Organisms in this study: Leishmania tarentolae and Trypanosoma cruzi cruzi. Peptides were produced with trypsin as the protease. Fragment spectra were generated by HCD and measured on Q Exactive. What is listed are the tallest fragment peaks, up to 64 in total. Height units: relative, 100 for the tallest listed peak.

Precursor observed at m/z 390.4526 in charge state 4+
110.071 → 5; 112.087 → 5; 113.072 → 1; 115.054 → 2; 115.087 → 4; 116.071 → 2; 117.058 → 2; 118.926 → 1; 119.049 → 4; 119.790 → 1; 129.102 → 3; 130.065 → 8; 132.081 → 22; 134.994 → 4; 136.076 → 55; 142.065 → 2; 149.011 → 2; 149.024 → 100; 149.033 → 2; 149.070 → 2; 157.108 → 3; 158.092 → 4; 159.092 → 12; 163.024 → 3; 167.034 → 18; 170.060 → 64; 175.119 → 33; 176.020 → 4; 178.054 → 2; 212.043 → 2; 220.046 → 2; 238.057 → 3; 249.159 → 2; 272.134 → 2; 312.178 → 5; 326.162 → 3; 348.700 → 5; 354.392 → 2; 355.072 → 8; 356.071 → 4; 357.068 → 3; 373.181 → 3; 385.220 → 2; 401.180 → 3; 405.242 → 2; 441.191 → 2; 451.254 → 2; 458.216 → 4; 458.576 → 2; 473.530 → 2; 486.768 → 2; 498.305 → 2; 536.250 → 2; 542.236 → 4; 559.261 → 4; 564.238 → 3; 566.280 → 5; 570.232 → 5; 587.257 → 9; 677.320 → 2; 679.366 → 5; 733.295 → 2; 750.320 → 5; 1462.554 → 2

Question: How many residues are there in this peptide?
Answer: Peptide length = 11 residues.

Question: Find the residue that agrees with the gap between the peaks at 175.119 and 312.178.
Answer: Delta = 137.059; match: histidine (H) (residue mass 137.059).

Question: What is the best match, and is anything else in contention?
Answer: WRDEYLLDRHR [very strong]

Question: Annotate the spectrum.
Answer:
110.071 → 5 imm(H); 112.087 → 5 imm(R-NH3); 113.072 → 1 ?; 115.054 → 2 ?; 115.087 → 4 ?; 116.071 → 2 ?; 117.058 → 2 ?; 118.926 → 1 ?; 119.049 → 4 ?; 119.790 → 1 ?; 129.102 → 3 ?; 130.065 → 8 ?; 132.081 → 22 ?; 134.994 → 4 ?; 136.076 → 55 imm(Y); 142.065 → 2 ?; 149.011 → 2 ?; 149.024 → 100 ?; 149.033 → 2 ?; 149.070 → 2 ?; 157.108 → 3 y1-H2O; 158.092 → 4 y1-NH3; 159.092 → 12 imm(W); 163.024 → 3 ?; 167.034 → 18 ?; 170.060 → 64 ?; 175.119 → 33 y1; 176.020 → 4 ?; 178.054 → 2 ?; 212.043 → 2 ?; 220.046 → 2 ?; 238.057 → 3 ?; 249.159 → 2 ?; 272.134 → 2 ?; 312.178 → 5 y2; 326.162 → 3 b2-NH3; 348.700 → 5 y5^2; 354.392 → 2 ?; 355.072 → 8 ?; 356.071 → 4 ?; 357.068 → 3 ?; 373.181 → 3 ?; 385.220 → 2 internal-LDR; 401.180 → 3 internal-RDE; 405.242 → 2 y6^2; 441.191 → 2 b3-NH3; 451.254 → 2 y3-NH3; 458.216 → 4 b3; 458.576 → 2 ?; 473.530 → 2 ?; 486.768 → 2 y7^2; 498.305 → 2 internal-LLDR; 536.250 → 2 ?; 542.236 → 4 ?; 559.261 → 4 a4; 564.238 → 3 internal-RDEY; 566.280 → 5 y4-NH3; 570.232 → 5 b4-NH3; 587.257 → 9 b4; 677.320 → 2 ?; 679.366 → 5 y5-NH3; 733.295 → 2 b5-NH3; 750.320 → 5 b5; 1462.554 → 2 ?